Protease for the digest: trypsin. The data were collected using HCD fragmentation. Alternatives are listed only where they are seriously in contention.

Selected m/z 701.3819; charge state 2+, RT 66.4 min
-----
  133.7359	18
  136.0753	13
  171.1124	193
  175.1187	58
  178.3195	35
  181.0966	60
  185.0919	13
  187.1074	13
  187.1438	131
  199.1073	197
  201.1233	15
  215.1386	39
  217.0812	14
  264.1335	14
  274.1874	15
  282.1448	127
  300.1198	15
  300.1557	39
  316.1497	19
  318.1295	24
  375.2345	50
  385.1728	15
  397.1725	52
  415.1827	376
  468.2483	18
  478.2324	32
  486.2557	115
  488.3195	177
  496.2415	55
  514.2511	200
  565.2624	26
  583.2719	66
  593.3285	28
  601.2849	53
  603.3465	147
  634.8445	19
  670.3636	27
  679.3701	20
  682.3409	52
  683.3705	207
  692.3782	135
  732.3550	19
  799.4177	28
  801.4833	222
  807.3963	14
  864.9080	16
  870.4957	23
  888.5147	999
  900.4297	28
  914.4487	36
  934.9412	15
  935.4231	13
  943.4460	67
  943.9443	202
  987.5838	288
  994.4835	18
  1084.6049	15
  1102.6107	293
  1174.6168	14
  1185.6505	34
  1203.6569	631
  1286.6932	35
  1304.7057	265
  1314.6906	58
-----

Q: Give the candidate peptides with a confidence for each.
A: PTTDVSVVDLTVR
Chance of being right: 0.99

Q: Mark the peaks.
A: {"a2": 171.1124, "y1": 175.1187, "b2-H2O": 181.0966, "VS internal": 187.1074, "LT-CO internal": 187.1438, "b2": 199.1073, "TV internal": 201.1233, "LT internal": 215.1386, "TD internal": 217.0812, "y2": 274.1874, "b3-H2O": 282.1448, "TTD-H2O internal": 300.1198, "b3": 300.1557, "TDV internal": 316.1497, "TTD internal": 318.1295, "y3": 375.2345, "b4-H2O": 397.1725, "b4": 415.1827, "a5": 486.2557, "y4": 488.3195, "b5-H2O": 496.2415, "b5": 514.2511, "b6-H2O": 583.2719, "y11-H2O++": 593.3285, "b6": 601.2849, "y5": 603.3465, "b7-H2O": 682.3409, "p-H2O++": 692.3782, "b8": 799.4177, "y7": 801.4833, "y8": 888.5147, "b9": 914.4487, "y9": 987.5838, "y10-H2O": 1084.6049, "y10": 1102.6107, "y11-H2O": 1185.6505, "y11": 1203.6569, "y12-H2O": 1286.6932, "y12": 1304.7057}

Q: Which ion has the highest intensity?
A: The ion y8 accounts for m/z 888.5147: the last 8 residues (SVVDLTVR), charge 1+.

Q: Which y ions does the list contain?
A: y1, y2, y3, y4, y5, y7, y8, y9, y10, y11 and y12.